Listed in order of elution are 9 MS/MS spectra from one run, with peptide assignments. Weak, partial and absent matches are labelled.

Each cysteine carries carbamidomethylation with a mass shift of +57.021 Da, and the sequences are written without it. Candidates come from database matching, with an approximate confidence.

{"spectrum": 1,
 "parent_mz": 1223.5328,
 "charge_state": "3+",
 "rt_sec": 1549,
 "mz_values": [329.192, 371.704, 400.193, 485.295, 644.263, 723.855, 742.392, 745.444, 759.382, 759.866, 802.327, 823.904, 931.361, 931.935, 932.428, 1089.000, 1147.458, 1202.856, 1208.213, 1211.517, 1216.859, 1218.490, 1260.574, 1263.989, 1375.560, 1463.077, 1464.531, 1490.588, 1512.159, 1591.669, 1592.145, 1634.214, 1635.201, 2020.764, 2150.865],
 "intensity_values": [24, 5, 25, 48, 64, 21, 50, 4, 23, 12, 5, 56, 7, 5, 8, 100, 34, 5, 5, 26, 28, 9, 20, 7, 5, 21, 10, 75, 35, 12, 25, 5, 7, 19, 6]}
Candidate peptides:
  ARGDEDGTETDVEDGAGETDEAPHAAAAADAADRPGR as its M+2 isotope	very likely, 90%
Mods: none
Explained intensity: 85%
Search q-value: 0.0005
Peak labels: 329.192: y3; 371.704: y7^2; 400.193: b4; 485.295: y4; 644.263: b6; 723.855: y15^2; 742.392: y7; 759.382: y16^2; 802.327: b8; 823.904: y17^2; 931.361: b9; 931.935: y19^2; 1089.000: y23^2; 1147.458: b11; 1216.859: p-H2O^3; 1260.574: y26^2; 1375.560: b13; 1463.077: b30^2; 1490.588: b14; 1512.159: y31^2; 1591.669: b33^2; 1634.214: y33^2; 2020.764: b20

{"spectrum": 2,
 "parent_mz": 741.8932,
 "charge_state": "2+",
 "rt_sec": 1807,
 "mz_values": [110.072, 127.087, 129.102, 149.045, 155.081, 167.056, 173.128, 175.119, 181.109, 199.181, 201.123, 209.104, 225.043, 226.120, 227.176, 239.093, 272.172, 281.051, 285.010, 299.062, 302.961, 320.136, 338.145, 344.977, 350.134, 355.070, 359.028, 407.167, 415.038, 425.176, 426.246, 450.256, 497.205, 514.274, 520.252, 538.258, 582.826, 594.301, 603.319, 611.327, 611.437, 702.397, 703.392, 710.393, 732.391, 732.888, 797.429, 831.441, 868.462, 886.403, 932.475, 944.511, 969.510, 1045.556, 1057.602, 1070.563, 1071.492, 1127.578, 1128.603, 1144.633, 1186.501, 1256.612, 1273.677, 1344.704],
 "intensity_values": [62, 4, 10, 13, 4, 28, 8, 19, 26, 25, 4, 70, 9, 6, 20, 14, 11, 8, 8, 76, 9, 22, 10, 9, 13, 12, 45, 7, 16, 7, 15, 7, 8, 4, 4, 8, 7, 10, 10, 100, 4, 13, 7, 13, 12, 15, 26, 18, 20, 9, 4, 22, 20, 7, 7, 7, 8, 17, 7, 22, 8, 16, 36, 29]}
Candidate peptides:
  HAESLLEVQQATR as its M+1 isotope	near certain, 99%
Mods: none
Explained intensity: 38%
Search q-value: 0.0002
Peak labels: 110.072: imm(H); 175.119: y1; 181.109: a2; 209.104: b2; 320.136: b3-H2O; 338.145: b3; 407.167: b4-H2O; 425.176: b4; 520.252: b5-H2O; 538.258: b5; 603.319: y5; 702.397: y6; 732.391: p-H2O^2; 732.888: p-NH3^2; 831.441: y7; 944.511: y8; 1057.602: y9; 1144.633: y10; 1273.677: y11; 1344.704: y12

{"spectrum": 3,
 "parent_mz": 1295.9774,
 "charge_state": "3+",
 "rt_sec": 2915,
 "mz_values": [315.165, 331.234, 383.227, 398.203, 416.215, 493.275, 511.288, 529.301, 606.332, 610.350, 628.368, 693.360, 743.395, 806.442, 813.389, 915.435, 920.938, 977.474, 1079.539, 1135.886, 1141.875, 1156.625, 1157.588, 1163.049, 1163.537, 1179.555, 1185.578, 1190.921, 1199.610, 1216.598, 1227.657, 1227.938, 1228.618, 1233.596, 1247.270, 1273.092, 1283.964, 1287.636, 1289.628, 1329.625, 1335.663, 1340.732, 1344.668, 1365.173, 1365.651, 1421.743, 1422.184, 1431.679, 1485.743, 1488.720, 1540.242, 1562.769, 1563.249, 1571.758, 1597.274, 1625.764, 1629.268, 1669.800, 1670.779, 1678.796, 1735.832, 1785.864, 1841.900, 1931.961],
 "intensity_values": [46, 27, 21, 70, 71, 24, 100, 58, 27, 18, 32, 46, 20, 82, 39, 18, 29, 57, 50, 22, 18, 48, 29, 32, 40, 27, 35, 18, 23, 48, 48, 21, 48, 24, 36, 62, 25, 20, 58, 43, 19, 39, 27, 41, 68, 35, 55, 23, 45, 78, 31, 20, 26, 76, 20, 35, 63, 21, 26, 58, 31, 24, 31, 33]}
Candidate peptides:
  SVQTLVDGDKLALGYGAQDLSQHGSGAHTGDISGSMLAK as its M+1 isotope	near certain, 99%
Mods: none
Explained intensity: 74%
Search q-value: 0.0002
Peak labels: 315.165: b3; 331.234: y3; 398.203: b4-H2O; 416.215: b4; 511.288: b5-H2O; 529.301: b5; 606.332: y6; 610.350: b6-H2O; 628.368: b6; 693.360: y7; 743.395: b7; 806.442: y8; 813.389: y17^2; 915.435: b9; 920.938: y19^2; 977.474: y20^2; 1079.539: y11; 1156.625: b11; 1163.049: y24^2; 1190.921: y36^3; 1216.598: y12; 1227.657: b12; 1273.092: y26^2; 1287.636: y13; 1289.628: p-H2O^3; 1329.625: y27^2; 1340.732: b13; 1344.668: y14; 1365.173: y28^2; 1431.679: y15; 1485.743: y30^2; 1488.720: y16; 1540.242: b31^2; 1562.769: y32-H2O^2; 1563.249: y32-NH3^2; 1571.758: y32^2; 1625.764: y17; 1629.268: y33^2; 1669.800: y34-H2O^2; 1678.796: y34^2; 1735.832: y18-H2O; 1785.864: y36^2; 1931.961: b19

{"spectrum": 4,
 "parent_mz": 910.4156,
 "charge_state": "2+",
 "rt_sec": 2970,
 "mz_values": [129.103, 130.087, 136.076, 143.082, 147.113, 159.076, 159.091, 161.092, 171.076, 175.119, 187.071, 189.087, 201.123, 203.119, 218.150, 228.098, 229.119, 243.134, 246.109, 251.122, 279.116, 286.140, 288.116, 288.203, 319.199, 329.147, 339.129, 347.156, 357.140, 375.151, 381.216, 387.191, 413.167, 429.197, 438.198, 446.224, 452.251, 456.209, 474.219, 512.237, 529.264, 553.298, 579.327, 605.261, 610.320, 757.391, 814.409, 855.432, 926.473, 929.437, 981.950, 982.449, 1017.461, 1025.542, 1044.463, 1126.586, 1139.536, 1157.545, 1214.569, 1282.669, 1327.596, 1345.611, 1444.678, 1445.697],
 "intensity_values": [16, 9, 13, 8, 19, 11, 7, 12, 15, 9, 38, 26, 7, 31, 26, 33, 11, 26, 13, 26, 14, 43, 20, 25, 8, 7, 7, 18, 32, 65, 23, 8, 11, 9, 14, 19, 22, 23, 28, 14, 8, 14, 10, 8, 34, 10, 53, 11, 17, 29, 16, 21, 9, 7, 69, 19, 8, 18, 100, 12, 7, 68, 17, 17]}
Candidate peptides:
  STGEVMGIDDGFGTAYAK as its M+1 isotope	near certain, 99%
Mods: none
Explained intensity: 72%
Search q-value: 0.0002
Peak labels: 129.103: y1-H2O; 130.087: y1-NH3; 136.076: imm(Y); 147.113: y1; 159.076: internal TG; 161.092: a2; 171.076: b2-H2O; 187.071: internal GE; 189.087: b2; 201.123: y2-NH3; 218.150: y2; 228.098: b3-H2O; 229.119: internal EV; 246.109: b3; 286.140: internal GEV; 347.156: a4; 357.140: b4-H2O; 375.151: b4; 381.216: y3; 387.191: internal TGEV; 446.224: a5; 452.251: y4; 456.209: b5-H2O; 474.219: b5; 553.298: y5; 605.261: b6; 610.320: y6; 757.391: y7; 814.409: y8; 929.437: y9; 1044.463: y10; 1139.536: y11-H2O; 1157.545: y11; 1214.569: y12; 1327.596: y13-H2O; 1345.611: y13; 1444.678: y14

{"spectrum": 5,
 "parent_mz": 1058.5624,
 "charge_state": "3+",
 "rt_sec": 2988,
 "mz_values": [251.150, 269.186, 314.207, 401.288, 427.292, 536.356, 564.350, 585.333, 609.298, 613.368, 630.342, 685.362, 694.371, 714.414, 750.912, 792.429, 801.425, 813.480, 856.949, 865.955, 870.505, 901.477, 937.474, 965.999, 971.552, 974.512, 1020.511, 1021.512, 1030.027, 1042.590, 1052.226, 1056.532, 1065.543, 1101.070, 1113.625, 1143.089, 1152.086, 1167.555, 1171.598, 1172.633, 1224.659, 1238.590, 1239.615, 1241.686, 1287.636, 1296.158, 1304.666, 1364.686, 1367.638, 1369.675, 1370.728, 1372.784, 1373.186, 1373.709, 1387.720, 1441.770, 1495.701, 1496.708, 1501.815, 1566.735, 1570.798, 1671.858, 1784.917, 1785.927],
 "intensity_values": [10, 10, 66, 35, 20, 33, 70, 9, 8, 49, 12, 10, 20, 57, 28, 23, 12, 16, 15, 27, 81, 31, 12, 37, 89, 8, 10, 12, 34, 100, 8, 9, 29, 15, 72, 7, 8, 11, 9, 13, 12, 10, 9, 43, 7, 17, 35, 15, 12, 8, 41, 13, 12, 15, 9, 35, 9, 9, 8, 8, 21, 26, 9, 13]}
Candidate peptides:
  SLIIHPATTTHSQLTEAEQAATGVTPDLIR as its M+2 isotope	near certain, 99%
Mods: none
Explained intensity: 86%
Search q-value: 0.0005
Peak labels: 251.150: internal IH; 314.207: b3; 401.288: y3; 427.292: b4; 536.356: a5; 564.350: b5; 609.298: internal PATTTH; 613.368: y5; 630.342: b12^2; 685.362: b13-H2O^2; 694.371: b13^2; 714.414: y6; 750.912: b14^2; 792.429: b15-H2O^2; 813.480: y7; 856.949: b16-H2O^2; 865.955: b16^2; 870.505: y8; 901.477: b17^2; 965.999: b18^2; 971.552: y9; 1021.512: b19-NH3^2; 1030.027: b19^2; 1042.590: y10; 1052.226: p-NH3^3; 1056.532: b20-H2O^2; 1065.543: b20^2; 1101.070: b21^2; 1113.625: y11; 1171.598: b23-NH3^2; 1172.633: b11; 1224.659: y12-NH3; 1241.686: y12; 1296.158: y25-NH3^2; 1304.666: y25^2; 1364.686: y26-NH3^2; 1370.728: y13; 1373.186: y26^2; 1387.720: b13; 1441.770: y14; 1570.798: y15; 1671.858: y16

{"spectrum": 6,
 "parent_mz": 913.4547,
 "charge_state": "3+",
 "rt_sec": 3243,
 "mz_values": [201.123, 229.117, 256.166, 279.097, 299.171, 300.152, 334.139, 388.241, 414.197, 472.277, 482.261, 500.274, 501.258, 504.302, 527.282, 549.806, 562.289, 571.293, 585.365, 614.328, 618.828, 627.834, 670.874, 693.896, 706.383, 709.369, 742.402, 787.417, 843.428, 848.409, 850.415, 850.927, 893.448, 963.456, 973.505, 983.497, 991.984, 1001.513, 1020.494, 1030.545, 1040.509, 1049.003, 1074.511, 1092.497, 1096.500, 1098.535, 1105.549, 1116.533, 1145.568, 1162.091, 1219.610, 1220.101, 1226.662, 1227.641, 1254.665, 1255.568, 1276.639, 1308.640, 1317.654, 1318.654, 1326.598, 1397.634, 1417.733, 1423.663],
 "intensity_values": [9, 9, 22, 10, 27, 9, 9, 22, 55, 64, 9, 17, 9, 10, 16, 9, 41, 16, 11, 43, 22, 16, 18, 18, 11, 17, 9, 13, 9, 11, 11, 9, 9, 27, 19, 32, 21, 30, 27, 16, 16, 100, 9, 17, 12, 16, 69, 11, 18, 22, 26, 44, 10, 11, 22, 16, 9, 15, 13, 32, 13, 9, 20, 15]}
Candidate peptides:
  NALDILGGPGEAAALAADDGPSAVSDGRR as its M+2 isotope	very likely, 90%
Mods: none
Explained intensity: 45%
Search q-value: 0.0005
Peak labels: 256.166: internal AAL; 299.171: b3; 388.241: y3; 414.197: b4; 501.258: y10^2; 527.282: b5; 742.402: y7-H2O; 850.415: y18^2; 983.497: y10-H2O; 991.984: y21^2; 1001.513: y10; 1020.494: y22^2; 1049.003: y23^2; 1098.535: y11-H2O; 1105.549: y24^2; 1116.533: y11; 1162.091: y25^2; 1219.610: y26^2; 1220.101: y26^2+i; 1417.733: b16-NH3

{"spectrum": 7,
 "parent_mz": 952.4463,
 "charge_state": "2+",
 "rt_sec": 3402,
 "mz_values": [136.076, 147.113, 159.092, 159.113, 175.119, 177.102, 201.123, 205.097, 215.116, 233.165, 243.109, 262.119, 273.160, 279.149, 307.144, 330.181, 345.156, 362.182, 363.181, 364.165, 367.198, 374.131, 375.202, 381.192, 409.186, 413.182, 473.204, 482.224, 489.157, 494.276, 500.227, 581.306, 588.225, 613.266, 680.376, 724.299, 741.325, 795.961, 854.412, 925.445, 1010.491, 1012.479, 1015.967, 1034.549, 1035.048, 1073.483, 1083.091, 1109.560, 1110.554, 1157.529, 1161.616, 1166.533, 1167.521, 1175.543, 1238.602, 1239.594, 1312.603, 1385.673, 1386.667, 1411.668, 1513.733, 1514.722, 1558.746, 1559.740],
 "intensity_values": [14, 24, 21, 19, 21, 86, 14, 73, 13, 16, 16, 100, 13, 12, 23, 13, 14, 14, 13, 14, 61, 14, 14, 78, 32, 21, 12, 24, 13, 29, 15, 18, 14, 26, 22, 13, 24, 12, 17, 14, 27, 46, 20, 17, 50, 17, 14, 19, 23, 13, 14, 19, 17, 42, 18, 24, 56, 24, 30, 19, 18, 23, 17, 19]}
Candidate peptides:
  GGGAFGAFEVTNDVSAFTR as its M+1 isotope	long shot, 20%
  GGGAFGAFEVTN[Deamidated]DVSAFTR	long shot, 15%
Peak labels under the best match: 175.119: y1; 215.116: a4; 243.109: b4; 494.276: y4; 500.227: b7-H2O; 581.306: y5; 680.376: y6; 1010.491: y9; 1109.560: y10; 1110.554: y10+i; 1238.602: y11; 1385.673: y12; 1386.667: y12+i; 1513.733: y14

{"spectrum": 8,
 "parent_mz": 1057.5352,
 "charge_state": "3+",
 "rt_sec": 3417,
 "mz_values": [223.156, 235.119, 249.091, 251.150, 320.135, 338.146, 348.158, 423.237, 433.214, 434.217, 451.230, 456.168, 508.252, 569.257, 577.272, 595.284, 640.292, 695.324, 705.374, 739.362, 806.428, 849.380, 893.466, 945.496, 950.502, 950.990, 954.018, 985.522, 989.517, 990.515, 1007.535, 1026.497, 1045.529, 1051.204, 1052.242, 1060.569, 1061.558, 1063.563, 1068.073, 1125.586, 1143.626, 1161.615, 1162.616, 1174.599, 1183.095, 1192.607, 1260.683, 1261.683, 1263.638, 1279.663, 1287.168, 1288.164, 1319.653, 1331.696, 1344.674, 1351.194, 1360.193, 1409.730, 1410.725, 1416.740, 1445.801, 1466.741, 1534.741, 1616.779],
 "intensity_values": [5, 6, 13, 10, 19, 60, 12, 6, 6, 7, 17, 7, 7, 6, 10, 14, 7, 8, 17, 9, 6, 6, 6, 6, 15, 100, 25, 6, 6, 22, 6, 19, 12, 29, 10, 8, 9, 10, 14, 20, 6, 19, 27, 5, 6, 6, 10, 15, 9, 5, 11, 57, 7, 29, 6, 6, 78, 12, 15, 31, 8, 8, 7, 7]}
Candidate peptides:
  EAHLGSPIDDLDVILGDNSGIQPQAPWRR as its M+1 isotope	very likely, 90%
Mods: none
Explained intensity: 51%
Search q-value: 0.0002
Peak labels: 223.156: internal HL-CO; 251.150: internal HL; 320.135: b3-H2O; 338.146: b3; 423.237: a4; 451.230: b4; 508.252: b5; 577.272: b6-H2O; 595.284: b6; 705.374: y12^2; 945.496: y17-NH3^2; 954.018: y17^2; 990.515: y27^3; 1051.204: p-H2O^3; 1068.073: y19^2; 1125.586: y20^2; 1183.095: y21^2; 1279.663: y23-NH3^2; 1288.164: y23^2; 1351.194: y25-H2O^2; 1360.193: y25^2; 1409.730: y12; 1410.725: y12+i; 1416.740: y26^2

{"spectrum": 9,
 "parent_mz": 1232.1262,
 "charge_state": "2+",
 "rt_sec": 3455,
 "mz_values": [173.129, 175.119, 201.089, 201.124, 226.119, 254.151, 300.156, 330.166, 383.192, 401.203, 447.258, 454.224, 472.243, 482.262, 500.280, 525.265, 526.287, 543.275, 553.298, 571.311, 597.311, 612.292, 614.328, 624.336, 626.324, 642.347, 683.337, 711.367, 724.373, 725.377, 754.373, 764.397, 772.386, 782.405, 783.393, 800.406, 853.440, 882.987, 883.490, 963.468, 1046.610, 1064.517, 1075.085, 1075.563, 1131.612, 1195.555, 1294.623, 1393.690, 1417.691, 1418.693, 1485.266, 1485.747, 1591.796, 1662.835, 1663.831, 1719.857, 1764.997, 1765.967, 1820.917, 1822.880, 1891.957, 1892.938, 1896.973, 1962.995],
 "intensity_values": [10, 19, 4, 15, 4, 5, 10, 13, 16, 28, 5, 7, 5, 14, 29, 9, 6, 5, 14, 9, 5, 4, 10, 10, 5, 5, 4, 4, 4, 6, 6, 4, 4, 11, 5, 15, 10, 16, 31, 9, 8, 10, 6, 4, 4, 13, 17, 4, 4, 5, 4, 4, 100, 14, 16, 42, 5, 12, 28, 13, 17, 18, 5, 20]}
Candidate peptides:
  TVEAVAATGAPTVVMTYWNPIDR as its M+1 isotope	near certain, 99%
Mods: none
Explained intensity: 68%
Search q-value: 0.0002
Peak labels: 173.129: a2; 175.119: y1; 201.089: internal EA; 201.124: b2; 226.119: internal GAP; 300.156: internal VEA; 330.166: b3; 383.192: b4-H2O; 401.203: b4; 482.262: b5-H2O; 500.280: b5; 553.298: b6-H2O; 571.311: b6; 614.328: y5; 624.336: b7-H2O; 642.347: b7; 725.377: b8-H2O; 782.405: b9-H2O; 800.406: b9; 853.440: b10-H2O; 963.468: y7; 1064.517: y8; 1195.555: y9; 1294.623: y10; 1393.690: y11; 1591.796: y13; 1662.835: b17; 1663.831: b17+i; 1719.857: y15; 1820.917: y16; 1891.957: y17

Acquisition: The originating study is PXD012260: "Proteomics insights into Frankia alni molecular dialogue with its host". organism=Frankia alni ACN14a. Proteomic profiling of the nitrogen-fixing actinobacterium Frankia alni ACN14a to define proteins involved in its molecular dialogue with its actinorhizal plant host. Sample details: strain: ACN14a. The enzyme used for digestion was trypsin. Data acquired on Q Exactive.